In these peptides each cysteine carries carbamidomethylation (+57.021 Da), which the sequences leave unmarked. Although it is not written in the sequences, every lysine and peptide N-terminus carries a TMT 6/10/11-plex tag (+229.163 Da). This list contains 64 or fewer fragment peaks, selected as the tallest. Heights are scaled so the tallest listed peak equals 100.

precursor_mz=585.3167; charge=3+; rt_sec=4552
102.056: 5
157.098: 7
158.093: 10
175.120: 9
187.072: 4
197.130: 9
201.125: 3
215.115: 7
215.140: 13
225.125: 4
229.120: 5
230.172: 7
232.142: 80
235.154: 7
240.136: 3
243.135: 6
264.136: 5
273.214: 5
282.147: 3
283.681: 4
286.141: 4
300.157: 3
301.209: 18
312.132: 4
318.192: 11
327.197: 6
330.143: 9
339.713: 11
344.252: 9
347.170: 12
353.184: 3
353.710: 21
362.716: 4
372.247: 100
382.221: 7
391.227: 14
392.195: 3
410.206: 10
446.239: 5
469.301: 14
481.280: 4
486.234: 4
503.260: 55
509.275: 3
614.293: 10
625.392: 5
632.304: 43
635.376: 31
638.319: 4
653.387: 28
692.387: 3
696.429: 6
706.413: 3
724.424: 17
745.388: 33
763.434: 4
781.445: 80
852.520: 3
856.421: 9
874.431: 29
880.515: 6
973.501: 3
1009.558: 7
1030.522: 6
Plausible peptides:
- AAPPSAGVEIEGVDGR (99%)
Chemical formula: C72[13C]4H125N20[15N]O26; Error: +4.2 ppm; Share of listed intensity explained: 87%; Cleavages seen: 14 of 15; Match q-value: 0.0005; Protein match: Flagellar hook protein FlgE (Dhaf_4124, B8FTP1); Position in protein: 287-302; Taxon: Desulfitobacterium hafniense; Observed mass: 1752.928 Da
Fragment matches:
immonium E: 102.06
GV internal: 157.10
y1-17: 158.09
y1: 175.12
EG internal: 187.07
VE-28 internal: 201.13
y2-17: 215.12
EI-28 internal: 215.14
EI-18 internal: 225.13
VE internal: 229.12
tag ion: 230.17
y2: 232.14
EI internal: 243.14
PPS-18 internal: 264.14
a1: 273.21
PPS internal: 282.15
GVE internal: 286.14
IEG internal: 300.16
b1: 301.21
y3-17: 330.14
a2: 344.25
y3: 347.17
APPS internal: 353.18
b2: 372.25
PPSAG internal: 410.21
y4: 446.24
b3: 469.30
y5-17: 486.23
y5: 503.26
PPSAGV internal: 509.28
y6-18: 614.29
a5: 625.39
y6: 632.30
b5-18: 635.38
b5: 653.39
a6: 696.43
b6-18: 706.41
b6: 724.42
y7: 745.39
b7-18: 763.43
b7: 781.45
a8: 852.52
y8-18: 856.42
y8: 874.43
b8: 880.52
y9: 973.50
b9: 1009.56
y10: 1030.52

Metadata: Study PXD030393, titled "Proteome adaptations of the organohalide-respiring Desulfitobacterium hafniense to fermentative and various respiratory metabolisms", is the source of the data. The sample comes from Desulfitobacterium hafniense DCB-2. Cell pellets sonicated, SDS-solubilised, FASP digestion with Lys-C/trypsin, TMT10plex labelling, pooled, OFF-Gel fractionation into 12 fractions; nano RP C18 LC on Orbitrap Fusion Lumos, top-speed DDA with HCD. For digestion, trypsin was used. Setup: Orbitrap Fusion Lumos, HCD.